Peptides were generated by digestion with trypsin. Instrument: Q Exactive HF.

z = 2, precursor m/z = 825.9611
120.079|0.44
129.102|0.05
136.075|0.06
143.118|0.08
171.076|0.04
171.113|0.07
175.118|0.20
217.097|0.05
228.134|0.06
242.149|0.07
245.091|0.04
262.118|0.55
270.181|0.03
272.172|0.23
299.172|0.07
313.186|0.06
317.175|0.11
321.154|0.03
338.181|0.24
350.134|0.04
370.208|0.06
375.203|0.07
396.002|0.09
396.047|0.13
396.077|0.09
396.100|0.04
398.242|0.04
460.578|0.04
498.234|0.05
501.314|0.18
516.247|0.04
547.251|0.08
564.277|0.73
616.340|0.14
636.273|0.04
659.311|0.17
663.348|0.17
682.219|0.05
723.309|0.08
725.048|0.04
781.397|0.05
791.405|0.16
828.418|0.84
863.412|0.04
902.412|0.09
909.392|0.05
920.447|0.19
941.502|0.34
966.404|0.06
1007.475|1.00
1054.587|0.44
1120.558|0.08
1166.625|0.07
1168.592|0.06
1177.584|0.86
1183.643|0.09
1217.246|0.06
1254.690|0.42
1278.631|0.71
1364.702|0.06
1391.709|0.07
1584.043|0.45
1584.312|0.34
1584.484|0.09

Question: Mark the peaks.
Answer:
m/z 828.418: y7
m/z 1054.587: y9
m/z 941.502: y8
m/z 175.118: y1
m/z 501.314: y4
m/z 616.340: y5
m/z 299.172: GLQ internal
m/z 1364.702: y12-NH3
m/z 370.208: GLQA internal
m/z 313.186: LQA internal
m/z 129.102: a2
m/z 398.242: b4
m/z 270.181: b3

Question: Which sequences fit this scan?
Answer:
1. VGLQAQIIPDDVINR (almost certain)
Probably mixed in: FNLTGLSEQVPEYR, 2+, precursor 826.92. Ions: b2 262.118, y2 338.181, b3 375.203, y4 564.277, y5 663.348, y6 791.405, y7 920.447, y8 1007.475, y9 1120.558, y10 1177.584, y11 1278.631, y12 1391.709